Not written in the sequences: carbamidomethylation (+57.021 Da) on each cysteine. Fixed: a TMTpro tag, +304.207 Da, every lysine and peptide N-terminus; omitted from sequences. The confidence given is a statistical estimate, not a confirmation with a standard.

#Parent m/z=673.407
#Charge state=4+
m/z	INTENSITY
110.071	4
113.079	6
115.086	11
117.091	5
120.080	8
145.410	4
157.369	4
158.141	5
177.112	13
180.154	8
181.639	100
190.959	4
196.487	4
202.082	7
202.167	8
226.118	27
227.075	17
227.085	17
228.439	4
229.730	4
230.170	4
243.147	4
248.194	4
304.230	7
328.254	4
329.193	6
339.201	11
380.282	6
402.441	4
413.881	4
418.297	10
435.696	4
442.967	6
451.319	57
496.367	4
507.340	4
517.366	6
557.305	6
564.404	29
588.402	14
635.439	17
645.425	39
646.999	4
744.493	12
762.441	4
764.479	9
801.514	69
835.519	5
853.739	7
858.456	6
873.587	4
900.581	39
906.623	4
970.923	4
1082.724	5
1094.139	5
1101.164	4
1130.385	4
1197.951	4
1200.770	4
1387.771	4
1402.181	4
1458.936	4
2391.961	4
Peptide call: IVAGVGVPQIFAVSNVAEALK
How sure: near certain, 99%
Next best: none in contention
Modifications: only the fixed ones
Molecular formula: C112[13C]14H210N26[15N]4O33
Calculated monoisotopic mass: 2689.6028 Da
Cleavages seen: 12 of 20
Order not shown by the fragments: P8-V16
Fragment annotation: 451.319 = y1, 564.404 = y2, 635.439 = y3, 764.479 = y4, 835.519 = y5, 418.297 = b1, 517.366 = b2, 588.402 = b3, 645.425 = b4, 744.493 = b5, 801.514 = b6, 900.581 = b7, 202.082 = int SN, 226.118 = int PQ, 339.201 = int PQI, 557.305 = int PQIFA, 120.080 = Imm-F

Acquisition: Digestion protease: trypsin. Acquired on Orbitrap Exploris 480. Fragment peaks have been charge-reduced to 1+ wherever their charge could be determined.